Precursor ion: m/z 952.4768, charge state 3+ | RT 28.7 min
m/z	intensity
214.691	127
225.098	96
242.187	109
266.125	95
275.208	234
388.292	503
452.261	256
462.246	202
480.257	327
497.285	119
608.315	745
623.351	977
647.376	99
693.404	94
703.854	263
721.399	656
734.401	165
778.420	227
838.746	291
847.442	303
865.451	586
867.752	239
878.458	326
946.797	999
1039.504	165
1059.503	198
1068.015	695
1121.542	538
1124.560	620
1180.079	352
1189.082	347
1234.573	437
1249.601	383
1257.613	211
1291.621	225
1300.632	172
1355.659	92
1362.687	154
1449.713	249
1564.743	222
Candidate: AALSHQLGSPSNKDSLQENGSSSGDLKK, probability 0.99
Formula: C117H195N37O46
Calculated monoisotopic mass: 2854.4057 Da
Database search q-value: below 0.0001
Measured neutral mass: 2854.409 Da
Identified fragments: 225.10 SH internal, 242.19 LK internal, 266.13 HQ internal, 275.21 y2, 388.29 y3, 452.26 a5, 462.25 b5-H2O, 480.26 b5, 608.32 b6, 647.38 y6, 693.40 a7, 703.85 b14^2, 721.40 b7, 734.40 y7, 778.42 b8, 847.44 b9-H2O, 865.45 b9, 878.46 y9, 946.80 prec-NH3^3, 1039.50 y20^2, 1059.50 y21-NH3^2, 1068.02 y21^2, 1121.54 y11, 1124.56 y22^2, 1180.08 y23-NH3^2, 1234.57 b25^2, 1249.60 y12, 1291.62 y25-H2O^2, 1300.63 y25^2, 1362.69 y13, 1449.71 y14, 1564.74 y15

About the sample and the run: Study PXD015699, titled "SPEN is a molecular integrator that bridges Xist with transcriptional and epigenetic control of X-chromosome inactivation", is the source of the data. Organism(s): Mus musculus. Sample details: material: nuclear extract; extract: GFP-trap immunoprecipitate. The protease here was trypsin. Instrument: Q Exactive HF-X, HCD.